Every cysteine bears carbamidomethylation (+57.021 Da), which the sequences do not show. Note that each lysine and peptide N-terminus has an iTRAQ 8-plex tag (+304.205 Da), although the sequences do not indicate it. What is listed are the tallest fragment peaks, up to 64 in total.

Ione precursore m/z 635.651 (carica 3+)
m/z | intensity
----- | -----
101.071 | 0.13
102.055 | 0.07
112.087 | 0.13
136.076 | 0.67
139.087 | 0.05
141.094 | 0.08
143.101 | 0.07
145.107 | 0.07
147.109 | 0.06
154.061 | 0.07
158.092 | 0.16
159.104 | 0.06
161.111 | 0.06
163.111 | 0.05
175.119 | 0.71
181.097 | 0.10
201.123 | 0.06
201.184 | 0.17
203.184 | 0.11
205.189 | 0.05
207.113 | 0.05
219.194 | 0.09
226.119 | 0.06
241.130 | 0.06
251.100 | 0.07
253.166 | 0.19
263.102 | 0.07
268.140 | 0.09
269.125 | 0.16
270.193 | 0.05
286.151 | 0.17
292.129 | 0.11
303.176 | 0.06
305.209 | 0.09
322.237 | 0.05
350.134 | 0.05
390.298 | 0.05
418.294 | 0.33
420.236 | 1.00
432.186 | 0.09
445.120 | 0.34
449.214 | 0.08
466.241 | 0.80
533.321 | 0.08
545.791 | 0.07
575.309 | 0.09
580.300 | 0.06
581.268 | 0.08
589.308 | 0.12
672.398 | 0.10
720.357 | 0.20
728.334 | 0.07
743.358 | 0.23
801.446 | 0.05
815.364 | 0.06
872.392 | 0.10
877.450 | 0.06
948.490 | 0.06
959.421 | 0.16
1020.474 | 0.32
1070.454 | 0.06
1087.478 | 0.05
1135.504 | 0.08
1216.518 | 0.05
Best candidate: DLREQSGSFDYQR
Match probability: 99%
Elemental formula: C74[13C]7H125N24[15N]O28; Calculated mass: 1903.9331 Da; Backbone bonds with an ion: 12 of 12; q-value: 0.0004; Neutral mass: 1903.931 Da
Ion assignments:
mz,ion
101.071,immonium Q
102.055,immonium E
112.087,immonium R-NH3
136.076,immonium Y
158.092,y1-NH3
175.119,y1
263.102,int(FD)
270.193,int(LR)
286.151,y2-NH3
292.129,int(YQ)
303.176,y2
305.209,cleaved tag
350.134,int(SFD)
420.236,b1
449.214,y3-NH3
466.241,y3
533.321,b2
545.791,b7++
580.300,b8-H2O++
581.268,y4
589.308,b8++
672.398,b3-NH3
720.357,b10++
728.334,y5
743.358,y12++
801.446,b4-NH3
815.364,y6
872.392,y7
959.421,y8
1070.454,y9-NH3
1087.478,y9
1216.518,y10

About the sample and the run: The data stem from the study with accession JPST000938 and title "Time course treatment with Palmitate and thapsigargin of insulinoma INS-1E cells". Species of origin: Rattus rattus. Recorded for this sample: material: INS-1E insulinoma cells; strain: INS-1E. Peptides were produced with trypsin as the protease. Tandem mass spectra were obtained on LTQ Orbitrap Velos by means of HCD fragmentation.